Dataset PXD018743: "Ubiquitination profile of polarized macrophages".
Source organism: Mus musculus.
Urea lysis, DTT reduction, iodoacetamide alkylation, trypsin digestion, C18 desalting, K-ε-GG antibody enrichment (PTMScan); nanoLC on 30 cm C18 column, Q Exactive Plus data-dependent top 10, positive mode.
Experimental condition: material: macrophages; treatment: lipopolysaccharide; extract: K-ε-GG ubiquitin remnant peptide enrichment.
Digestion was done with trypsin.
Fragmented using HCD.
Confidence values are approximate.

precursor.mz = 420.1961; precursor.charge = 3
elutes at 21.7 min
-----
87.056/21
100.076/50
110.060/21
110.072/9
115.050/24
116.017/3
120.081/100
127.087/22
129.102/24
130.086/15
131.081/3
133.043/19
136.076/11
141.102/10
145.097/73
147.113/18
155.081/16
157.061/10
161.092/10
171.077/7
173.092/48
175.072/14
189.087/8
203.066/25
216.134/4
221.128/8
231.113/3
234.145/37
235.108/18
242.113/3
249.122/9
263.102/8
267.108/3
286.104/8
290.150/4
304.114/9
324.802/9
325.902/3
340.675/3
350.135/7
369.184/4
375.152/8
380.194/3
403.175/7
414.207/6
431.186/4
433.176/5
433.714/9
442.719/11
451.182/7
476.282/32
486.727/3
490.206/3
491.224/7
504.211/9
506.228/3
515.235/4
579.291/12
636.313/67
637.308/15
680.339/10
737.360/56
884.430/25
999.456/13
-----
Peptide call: ATSDFTC[+57.0215]K[+114.0429]SK
Reliability: 0.99
Could also be: nothing close
Modified residues: carbamidomethylation on C7 and a diglycine remnant of ubiquitin on K8
Molecular formula: C51H83N15O20S
Error: +0.4 ppm
Explained intensity: 73%
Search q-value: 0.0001
Organism: Mus musculus
Precursor neutral mass: 1257.566 Da
Order not fixed by the main ion series: A1-T2
Assignments:
  120.081 imm. F
  145.097 a2
  636.313 y4
  737.360 y5
  173.092 b2
  234.145 y2
  476.282 y3
  203.066 int. SD
  884.430 y6
  129.102 y1-H2O
  133.043 imm. C(cam)
  235.108 int. DF-CO
  147.113 y1
  155.081 b2-H2O
  130.086 y1-NH3
  175.072 int. SD-CO
  999.456 y7
  442.719 y6(2+)
  161.092 int. TS-CO
  249.122 int. FT
  304.114 int. TSD
  504.211 b5-H2O
  433.714 y6-H2O(2+)
  263.102 int. DF
  286.104 int. TSD-H2O
  375.152 b4
  221.128 int. FT-CO
  189.087 int. TS
  171.077 int. TS-H2O
  350.135 int. SDF
  451.182 int. TSDF
  403.175 int. C[+57.0215]K[+114.0429]
  491.224 y7-H2O(2+)
  216.134 y2-H2O
  369.184 y5(2+)
  231.113 int. FT-H2O
  490.206 int. C[+57.0215]K[+114.0429]S
  242.113 b3-H2O